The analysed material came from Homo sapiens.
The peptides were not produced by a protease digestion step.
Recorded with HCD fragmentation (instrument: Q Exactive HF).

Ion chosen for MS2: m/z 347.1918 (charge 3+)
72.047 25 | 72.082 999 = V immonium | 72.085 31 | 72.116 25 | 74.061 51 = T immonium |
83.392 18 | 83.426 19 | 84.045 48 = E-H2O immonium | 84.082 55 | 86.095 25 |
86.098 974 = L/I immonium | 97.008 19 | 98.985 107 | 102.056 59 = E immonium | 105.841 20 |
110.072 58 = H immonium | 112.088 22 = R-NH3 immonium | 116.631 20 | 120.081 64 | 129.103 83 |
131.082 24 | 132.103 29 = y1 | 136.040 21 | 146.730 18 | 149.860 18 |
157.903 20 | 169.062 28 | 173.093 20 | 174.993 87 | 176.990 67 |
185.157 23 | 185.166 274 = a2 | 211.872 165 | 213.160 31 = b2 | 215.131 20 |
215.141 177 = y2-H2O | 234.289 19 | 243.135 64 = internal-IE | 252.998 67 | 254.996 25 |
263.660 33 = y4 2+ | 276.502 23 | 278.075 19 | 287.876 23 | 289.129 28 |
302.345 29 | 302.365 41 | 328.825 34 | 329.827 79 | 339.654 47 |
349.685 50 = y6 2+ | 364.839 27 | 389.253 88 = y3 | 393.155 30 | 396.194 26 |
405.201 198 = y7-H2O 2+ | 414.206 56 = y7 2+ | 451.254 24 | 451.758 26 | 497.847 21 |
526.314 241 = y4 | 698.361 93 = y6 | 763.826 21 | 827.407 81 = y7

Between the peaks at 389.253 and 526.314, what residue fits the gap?
gap=137.061; residue=histidine (H); residue mass=137.059

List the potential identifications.
1. VIEGDHRTL [almost certain]

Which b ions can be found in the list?
b2.

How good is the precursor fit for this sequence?
The m/z should be 347.1892 in theory, so the error is +7.5 ppm.

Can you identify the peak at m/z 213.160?
Ion b2 is the peak at m/z 213.160: the first 2 residues (VI), charge 1+.

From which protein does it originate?
Fatty acid synthase (FASN, P49327), residues 2476 to 2484.